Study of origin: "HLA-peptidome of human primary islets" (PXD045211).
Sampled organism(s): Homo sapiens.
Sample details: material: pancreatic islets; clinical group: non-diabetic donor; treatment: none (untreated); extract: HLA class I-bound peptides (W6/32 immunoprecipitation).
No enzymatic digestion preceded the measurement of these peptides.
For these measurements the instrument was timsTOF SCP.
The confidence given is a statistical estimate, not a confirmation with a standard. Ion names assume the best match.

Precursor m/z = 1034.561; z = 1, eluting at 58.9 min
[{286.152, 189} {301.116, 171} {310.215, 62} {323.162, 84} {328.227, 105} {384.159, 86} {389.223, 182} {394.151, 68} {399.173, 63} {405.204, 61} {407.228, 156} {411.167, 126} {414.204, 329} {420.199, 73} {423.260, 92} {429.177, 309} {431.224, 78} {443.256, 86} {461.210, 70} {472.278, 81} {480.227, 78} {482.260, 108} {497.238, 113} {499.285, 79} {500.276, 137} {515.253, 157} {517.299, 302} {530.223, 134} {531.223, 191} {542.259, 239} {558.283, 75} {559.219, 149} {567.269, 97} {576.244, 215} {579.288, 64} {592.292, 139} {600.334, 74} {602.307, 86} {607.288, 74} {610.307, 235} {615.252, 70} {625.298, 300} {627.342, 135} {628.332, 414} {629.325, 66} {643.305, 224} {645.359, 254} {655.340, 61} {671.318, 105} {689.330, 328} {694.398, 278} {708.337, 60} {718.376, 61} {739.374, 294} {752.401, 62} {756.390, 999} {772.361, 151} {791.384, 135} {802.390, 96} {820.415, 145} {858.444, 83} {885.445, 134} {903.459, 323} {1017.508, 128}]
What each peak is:
  756.39 b7
  628.33 b6
  414.20 int. IDGQ
  689.33 y6-H2O
  903.46 b8
  429.18 int. DGQQ
  739.37 b7-NH3
  610.31 b6-H2O
  389.22 y3-H2O
  301.12 int. DGQ
  407.23 y3
  820.42 y7
  592.29 y5
  500.28 b5
  885.45 b8-H2O
  1017.51 parent-NH3
  482.26 b5-H2O
  328.23 b3
  802.39 y7-H2O
  443.26 b4
  472.28 a5
  600.33 a6
  461.21 int. GQQF
  629.33 b6 isotope
Suggested sequence: TLIDGQQFL (99%)
Formula: C47H75N11O15 | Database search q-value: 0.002 | From protein: Exocyst complex component 3-like protein (EXOC3L1, Q86VI1) | Taxon: Homo sapiens | Neutral mass: 1033.554 Da